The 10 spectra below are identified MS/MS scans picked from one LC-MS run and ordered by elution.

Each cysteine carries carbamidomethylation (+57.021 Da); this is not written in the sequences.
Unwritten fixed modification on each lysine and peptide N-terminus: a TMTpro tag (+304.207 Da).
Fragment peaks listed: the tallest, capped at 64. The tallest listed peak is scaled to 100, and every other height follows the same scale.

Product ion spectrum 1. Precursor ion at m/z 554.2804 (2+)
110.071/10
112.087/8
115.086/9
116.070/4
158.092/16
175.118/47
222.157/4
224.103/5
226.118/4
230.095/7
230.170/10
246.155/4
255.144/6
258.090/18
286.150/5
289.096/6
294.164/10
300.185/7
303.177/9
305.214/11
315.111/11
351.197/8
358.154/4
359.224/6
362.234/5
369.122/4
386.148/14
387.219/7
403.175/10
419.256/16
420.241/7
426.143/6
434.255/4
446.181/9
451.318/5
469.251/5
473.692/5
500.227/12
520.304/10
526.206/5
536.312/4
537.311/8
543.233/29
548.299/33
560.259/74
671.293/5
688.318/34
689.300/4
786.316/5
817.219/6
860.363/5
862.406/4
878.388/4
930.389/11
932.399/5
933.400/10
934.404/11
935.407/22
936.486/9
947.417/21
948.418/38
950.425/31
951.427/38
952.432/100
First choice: NEPCGAR, probability 99%
Chemical formula: C38[13C]7H75N13[15N]2O15S
Share of listed intensity explained: 36%
Bonds covered: 5 of 6
Taxon: Mus musculus
Order taken from the database: P3-C4
Annotation: R-NH3 immonium = 112.09, y1-NH3 = 158.09, y1 = 175.12, y2 = 246.16, y3-NH3 = 286.15, int(CGA) = 289.10, y3 = 303.18, whole tag = 305.21, int(PCG) = 315.11, int(PCGA) = 386.15, b1 = 419.26, y4-NH3 = 446.18, a2 = 520.30, y5-NH3 = 543.23, b2 = 548.30, y5 = 560.26, y6-H2O = 671.29, y6 = 689.30, b5 = 862.41

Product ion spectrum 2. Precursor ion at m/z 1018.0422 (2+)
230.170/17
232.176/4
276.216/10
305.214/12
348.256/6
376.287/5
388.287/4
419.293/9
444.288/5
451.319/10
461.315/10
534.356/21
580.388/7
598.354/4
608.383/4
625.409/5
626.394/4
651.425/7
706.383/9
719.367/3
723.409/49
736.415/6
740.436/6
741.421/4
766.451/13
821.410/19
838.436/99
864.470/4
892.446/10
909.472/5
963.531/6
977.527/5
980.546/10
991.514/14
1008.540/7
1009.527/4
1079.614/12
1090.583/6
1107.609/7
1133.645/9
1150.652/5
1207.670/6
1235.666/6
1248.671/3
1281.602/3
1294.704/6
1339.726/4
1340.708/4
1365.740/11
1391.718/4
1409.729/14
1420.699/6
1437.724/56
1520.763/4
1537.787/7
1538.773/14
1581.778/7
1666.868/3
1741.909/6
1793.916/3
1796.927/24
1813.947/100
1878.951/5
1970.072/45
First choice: RFDDAVVQSDM[+15.9949]K, probability 99%
Chemical formula: C75[13C]14H145N19[15N]4O28S
Share of listed intensity explained: 55%
Bonds covered: 10 of 11
Taxon: Mus musculus
Order taken from the database: S9-D10
Annotation: whole tag = 305.21, y1 = 451.32, b1 = 461.32, y2-CH4SO = 534.36, a2 = 580.39, y2 = 598.35, b2 = 608.38, b3-NH3 = 706.38, b10++ = 719.37, b3 = 723.41, y4-CH4SO = 736.42, b4-NH3 = 821.41, b4 = 838.44, y5-CH4SO = 864.47, b5-NH3 = 892.45, b5 = 909.47, a6 = 980.55, b6-NH3 = 991.51, b6 = 1008.54, prec-NH3++ = 1009.53, a7 = 1079.61, b7-NH3 = 1090.58, b7 = 1107.61, y8-CH4SO = 1133.65, a8 = 1207.67, b8 = 1235.67, y9-CH4SO = 1248.67, a10 = 1409.73, b10-NH3 = 1420.70, b10 = 1437.72, b11-CH4SO = 1520.76

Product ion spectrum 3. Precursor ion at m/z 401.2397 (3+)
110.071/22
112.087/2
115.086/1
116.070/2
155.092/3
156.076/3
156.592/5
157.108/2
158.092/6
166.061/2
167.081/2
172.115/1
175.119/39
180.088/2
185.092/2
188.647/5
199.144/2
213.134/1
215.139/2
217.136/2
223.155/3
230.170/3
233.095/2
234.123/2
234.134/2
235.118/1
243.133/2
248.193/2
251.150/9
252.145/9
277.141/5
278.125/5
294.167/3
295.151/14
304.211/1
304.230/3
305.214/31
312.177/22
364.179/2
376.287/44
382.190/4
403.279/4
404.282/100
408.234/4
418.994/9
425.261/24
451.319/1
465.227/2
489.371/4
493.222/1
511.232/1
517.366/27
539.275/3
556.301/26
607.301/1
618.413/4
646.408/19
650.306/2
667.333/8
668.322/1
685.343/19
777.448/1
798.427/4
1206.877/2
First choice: VIEMLHR, probability 99%
Chemical formula: C47[13C]7H93N13[15N]2O13S
Share of listed intensity explained: 84%
Bonds covered: 6 of 6
Taxon: Mus musculus
Order taken from the database: none
Annotation: H immonium = 110.07, R-NH3 immonium = 112.09, y2++ = 156.59, y1-H2O = 157.11, y1-NH3 = 158.09, y1 = 175.12, y3++ = 213.13, int(IE-CO) = 215.14, int(LH-CO) = 223.16, int(IE) = 243.13, int(LH) = 251.15, y2-H2O = 294.17, y2-NH3 = 295.15, whole tag = 305.21, y2 = 312.18, a1 = 376.29, int(MLH) = 382.19, b1 = 404.28, y3-NH3 = 408.23, y3 = 425.26, a2 = 489.37, int(EMLH) = 511.23, b2 = 517.37, y4-NH3 = 539.28, y4 = 556.30, a3 = 618.41, b3 = 646.41, y5-H2O = 667.33, y5-NH3 = 668.32, y5 = 685.34, b4 = 777.45, y6 = 798.43

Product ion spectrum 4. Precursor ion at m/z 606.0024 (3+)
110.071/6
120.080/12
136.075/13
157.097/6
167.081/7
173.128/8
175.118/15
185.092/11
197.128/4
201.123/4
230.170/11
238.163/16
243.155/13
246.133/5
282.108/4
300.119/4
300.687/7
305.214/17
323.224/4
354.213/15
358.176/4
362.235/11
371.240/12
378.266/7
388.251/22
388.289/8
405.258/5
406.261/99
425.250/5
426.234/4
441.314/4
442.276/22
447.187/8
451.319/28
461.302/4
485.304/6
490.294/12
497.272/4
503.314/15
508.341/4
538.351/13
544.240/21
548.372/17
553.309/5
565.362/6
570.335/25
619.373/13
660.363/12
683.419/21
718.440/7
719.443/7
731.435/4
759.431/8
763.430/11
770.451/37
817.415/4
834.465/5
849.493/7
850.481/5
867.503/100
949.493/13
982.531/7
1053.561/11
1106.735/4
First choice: TPPYADPSLQAPVR, probability 99%
Chemical formula: C76[13C]7H131N19[15N]2O24
Share of listed intensity explained: 68%
Bonds covered: 11 of 13
Taxon: Mus musculus
Order taken from the database: P3-Y4, P12-V13
Annotation: Y immonium = 136.08, int(PS-CO) = 157.10, int(PS-H2O) = 167.08, int(SL-CO) = 173.13, y1 = 175.12, int(PS) = 185.09, int(PV) = 197.13, int(SL) = 201.12, int(DPS-H2O) = 282.11, int(DPS) = 300.12, whole tag = 305.21, y3-NH3 = 354.21, int(PPY) = 358.18, y3 = 371.24, a1 = 378.27, b1 = 406.26, y4-NH3 = 425.25, int(PSLQ) = 426.23, y4 = 442.28, int(PYAD) = 447.19, b2-H2O = 485.30, int(PSLQA) = 497.27, b2 = 503.31, int(PPYAD) = 544.24, y5-NH3 = 553.31, y5 = 570.34, y6 = 683.42, b4 = 763.43, y7 = 770.45, b5 = 834.47, y8-H2O = 849.49, y8-NH3 = 850.48, y8 = 867.50, b6 = 949.49, y9 = 982.53, y10 = 1053.56

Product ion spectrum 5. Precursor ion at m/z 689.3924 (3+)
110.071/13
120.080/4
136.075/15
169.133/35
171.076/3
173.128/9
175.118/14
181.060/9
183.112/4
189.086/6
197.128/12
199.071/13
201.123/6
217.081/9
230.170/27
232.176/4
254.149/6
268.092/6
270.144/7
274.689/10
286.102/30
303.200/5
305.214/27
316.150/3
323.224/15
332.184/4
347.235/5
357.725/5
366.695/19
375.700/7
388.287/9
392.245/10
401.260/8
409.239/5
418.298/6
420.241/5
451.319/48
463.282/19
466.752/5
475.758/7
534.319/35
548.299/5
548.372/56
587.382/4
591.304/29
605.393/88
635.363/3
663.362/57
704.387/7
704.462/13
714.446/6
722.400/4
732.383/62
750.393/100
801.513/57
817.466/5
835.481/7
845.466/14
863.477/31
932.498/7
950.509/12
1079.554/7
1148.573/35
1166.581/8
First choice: SAAESISESVPVGPK, probability 99%
Chemical formula: C78[13C]14H154N18[15N]4O30
Share of listed intensity explained: 75%
Bonds covered: 14 of 14
Taxon: Mus musculus
Order taken from the database: none
Annotation: int(VP-CO) = 169.13, int(SI-CO) = 173.13, int(SI-H2O) = 183.11, int(ES-CO) = 189.09, int(VP) = 197.13, int(ES-H2O) = 199.07, int(SI) = 201.12, int(ES) = 217.08, int(PVG) = 254.15, y2++ = 274.69, y3++ = 303.20, whole tag = 305.21, int(ESV) = 316.15, b1 = 392.25, y5++ = 401.26, y1 = 451.32, b2 = 463.28, b3 = 534.32, y2 = 548.37, y3-H2O = 587.38, y3 = 605.39, a4 = 635.36, b4 = 663.36, y4 = 704.46, a5 = 722.40, b5-H2O = 732.38, b5 = 750.39, y5 = 801.51, a6 = 835.48, b6-H2O = 845.47, b6 = 863.48, b7-H2O = 932.50, b7 = 950.51, b8 = 1079.55, b9-H2O = 1148.57, b9 = 1166.58

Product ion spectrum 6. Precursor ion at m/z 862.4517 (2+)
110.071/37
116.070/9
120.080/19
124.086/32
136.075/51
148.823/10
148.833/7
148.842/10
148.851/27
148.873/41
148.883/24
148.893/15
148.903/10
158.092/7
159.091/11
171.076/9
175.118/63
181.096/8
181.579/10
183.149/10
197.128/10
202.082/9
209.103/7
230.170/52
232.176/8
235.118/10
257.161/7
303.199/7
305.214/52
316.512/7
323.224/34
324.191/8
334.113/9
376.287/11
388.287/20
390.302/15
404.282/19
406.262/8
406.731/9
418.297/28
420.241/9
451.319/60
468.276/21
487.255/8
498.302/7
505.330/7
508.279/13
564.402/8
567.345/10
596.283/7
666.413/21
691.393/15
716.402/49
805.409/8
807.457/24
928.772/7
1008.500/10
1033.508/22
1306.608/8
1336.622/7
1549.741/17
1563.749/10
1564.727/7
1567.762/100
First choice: LSADMADNSNLIR, probability 90%
Chemical formula: C65[13C]7H123N19[15N]2O25S
Share of listed intensity explained: 24%
Bonds covered: 5 of 12
Taxon: Mus musculus
Order taken from the database: A3-D4, M5-D7, N8-I12
Annotation: y1-NH3 = 158.09, y1 = 175.12, whole tag = 305.21, a1 = 390.30, b1 = 418.30, y4-NH3 = 498.30, b2 = 505.33, b4 = 691.39, y6 = 716.40, b7 = 1008.50, y9 = 1033.51, y12 = 1306.61

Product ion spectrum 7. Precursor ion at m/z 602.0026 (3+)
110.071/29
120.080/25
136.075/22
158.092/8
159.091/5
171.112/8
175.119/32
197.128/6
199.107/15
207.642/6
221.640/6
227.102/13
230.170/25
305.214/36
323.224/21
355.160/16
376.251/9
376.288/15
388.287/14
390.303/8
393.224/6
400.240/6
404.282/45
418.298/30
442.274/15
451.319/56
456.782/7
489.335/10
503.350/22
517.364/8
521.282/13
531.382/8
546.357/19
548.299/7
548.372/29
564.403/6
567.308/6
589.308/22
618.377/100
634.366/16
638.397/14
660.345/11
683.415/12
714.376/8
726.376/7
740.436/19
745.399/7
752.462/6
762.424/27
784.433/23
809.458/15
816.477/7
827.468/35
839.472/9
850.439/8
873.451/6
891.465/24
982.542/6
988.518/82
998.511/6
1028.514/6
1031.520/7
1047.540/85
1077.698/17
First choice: VVDPTPEQLQAFR, probability 99%
Chemical formula: C75[13C]7H131N19[15N]2O24
Share of listed intensity explained: 41%
Bonds covered: 10 of 12
Taxon: Mus musculus
Order taken from the database: P4-T5, A11-F12
Annotation: F immonium = 120.08, y1-NH3 = 158.09, y1 = 175.12, whole tag = 305.21, int(PEQ) = 355.16, a1 = 376.29, y3 = 393.22, b1 = 404.28, b2 = 503.35, y4 = 521.28, b3 = 618.38, y5 = 634.37, y6-NH3 = 745.40, y6 = 762.42, b5 = 816.48, y7-H2O = 873.45, y7 = 891.47, y8 = 988.52

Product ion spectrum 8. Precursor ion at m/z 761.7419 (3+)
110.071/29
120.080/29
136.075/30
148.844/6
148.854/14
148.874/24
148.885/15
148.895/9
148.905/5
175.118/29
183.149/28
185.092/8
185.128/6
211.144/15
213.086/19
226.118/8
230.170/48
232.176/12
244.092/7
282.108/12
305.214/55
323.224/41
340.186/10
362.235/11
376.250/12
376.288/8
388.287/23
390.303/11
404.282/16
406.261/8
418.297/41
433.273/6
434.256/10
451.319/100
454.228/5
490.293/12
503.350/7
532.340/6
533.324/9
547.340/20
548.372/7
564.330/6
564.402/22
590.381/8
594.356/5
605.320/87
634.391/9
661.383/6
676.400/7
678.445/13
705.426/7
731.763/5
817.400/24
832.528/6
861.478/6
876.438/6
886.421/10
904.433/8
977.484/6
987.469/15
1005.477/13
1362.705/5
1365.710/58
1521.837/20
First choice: GQDPDSTPLENFNIK, probability 99%
Chemical formula: C88[13C]14H161N21[15N]4O33
Share of listed intensity explained: 38%
Bonds covered: 9 of 14
Taxon: Mus musculus
Order taken from the database: P4-D5, P8-F12
Annotation: F immonium = 120.08, whole tag = 305.21, int(PLE) = 340.19, b1 = 362.24, y1 = 451.32, int(PLEN) = 454.23, b2 = 490.29, y2 = 564.40, b3 = 605.32, y3 = 678.45, b5 = 817.40, a6 = 876.44, b6-H2O = 886.42, b6 = 904.43, a7 = 977.48, b7-H2O = 987.47, b7 = 1005.48

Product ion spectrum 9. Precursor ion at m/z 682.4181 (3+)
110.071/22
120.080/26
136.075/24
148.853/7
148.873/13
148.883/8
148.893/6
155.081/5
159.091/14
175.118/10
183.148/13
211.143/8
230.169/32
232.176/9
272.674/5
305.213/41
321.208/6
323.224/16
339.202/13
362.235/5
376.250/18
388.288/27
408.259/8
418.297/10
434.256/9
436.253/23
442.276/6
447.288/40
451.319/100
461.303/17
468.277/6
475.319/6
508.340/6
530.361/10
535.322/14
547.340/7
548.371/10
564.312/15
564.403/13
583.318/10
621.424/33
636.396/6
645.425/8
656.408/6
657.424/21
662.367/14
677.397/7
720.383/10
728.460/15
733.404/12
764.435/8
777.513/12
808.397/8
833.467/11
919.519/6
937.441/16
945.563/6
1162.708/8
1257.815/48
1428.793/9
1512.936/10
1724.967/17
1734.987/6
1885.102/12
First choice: MQILEGWKK, probability 98%
Chemical formula: C76[13C]21H160N16[15N]6O22S
Share of listed intensity explained: 23%
Bonds covered: 5 of 8
Taxon: Mus musculus
Order taken from the database: L4-E5, G6-K8
Annotation: W immonium = 159.09, whole tag = 305.21, a1 = 408.26, b1 = 436.25, y1 = 451.32, b2 = 564.31, b3 = 677.40, b5 = 919.52

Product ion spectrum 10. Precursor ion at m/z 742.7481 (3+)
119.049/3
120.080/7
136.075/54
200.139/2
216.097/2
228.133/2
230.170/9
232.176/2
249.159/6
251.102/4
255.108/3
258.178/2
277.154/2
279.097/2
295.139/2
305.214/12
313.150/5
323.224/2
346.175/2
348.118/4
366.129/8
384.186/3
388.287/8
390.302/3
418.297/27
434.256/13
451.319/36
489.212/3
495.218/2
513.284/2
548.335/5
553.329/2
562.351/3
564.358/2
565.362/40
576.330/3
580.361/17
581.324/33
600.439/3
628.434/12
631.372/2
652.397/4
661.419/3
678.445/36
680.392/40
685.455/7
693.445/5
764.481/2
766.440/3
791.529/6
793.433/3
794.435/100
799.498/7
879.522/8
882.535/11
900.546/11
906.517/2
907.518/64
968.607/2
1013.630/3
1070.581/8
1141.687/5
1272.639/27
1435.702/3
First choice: EFVNLYSDYILNK, probability 99%
Chemical formula: C92[13C]14H162N18[15N]4O29
Share of listed intensity explained: 75%
Bonds covered: 11 of 12
Taxon: Mus musculus
Order taken from the database: S7-D8
Annotation: F immonium = 120.08, Y immonium = 136.08, int(NL-CO) = 200.14, int(NL) = 228.13, int(LY-CO) = 249.16, int(YS) = 251.10, int(LY) = 277.15, int(DY) = 279.10, whole tag = 305.21, int(YSD-H2O) = 348.12, int(YSD) = 366.13, b1 = 434.26, y1 = 451.32, y2-NH3 = 548.34, a2 = 553.33, y2 = 565.36, b2 = 581.32, a3 = 652.40, y3-NH3 = 661.42, y3 = 678.45, b3 = 680.39, a4 = 766.44, y4 = 791.53, b4 = 794.44, a5 = 879.52, b5 = 907.52, b6 = 1070.58, b8 = 1272.64, b9 = 1435.70

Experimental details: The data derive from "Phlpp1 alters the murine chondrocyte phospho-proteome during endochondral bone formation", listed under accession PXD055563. Organism of origin: Mus musculus. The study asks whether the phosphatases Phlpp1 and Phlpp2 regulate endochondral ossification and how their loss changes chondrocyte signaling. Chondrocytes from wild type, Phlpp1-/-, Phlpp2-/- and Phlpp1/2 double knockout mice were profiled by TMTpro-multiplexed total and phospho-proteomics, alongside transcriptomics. The sample: material: chondrocytes; extract: total protein (unenriched); fraction: 12. Digest: trypsin. MS used: Orbitrap Fusion Lumos.